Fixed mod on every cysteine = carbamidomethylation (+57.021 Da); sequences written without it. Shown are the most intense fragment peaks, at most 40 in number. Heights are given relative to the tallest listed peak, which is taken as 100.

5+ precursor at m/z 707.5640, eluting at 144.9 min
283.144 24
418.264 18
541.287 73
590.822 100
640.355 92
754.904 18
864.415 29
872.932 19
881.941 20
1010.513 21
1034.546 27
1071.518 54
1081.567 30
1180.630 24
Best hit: GTYQNNELKHIYTISYTDLVVASYRADTVAK
Posterior probability: 0.60
Alternative assignments: none
Measured neutral mass: 3532.784 Da
What each peak is:
283.144 24 unassigned
418.264 18 y4
541.287 73 y10++
590.822 100 y11++
640.355 92 y12++
754.904 18 unassigned
864.415 29 unassigned
872.932 19 b15-H2O++
881.941 20 b15++
1010.513 21 y9
1034.546 27 unassigned
1071.518 54 b18++
1081.567 30 y10
1180.630 24 y11

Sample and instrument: Proteolysis was carried out with trypsin. The instrument was Q Exactive Plus.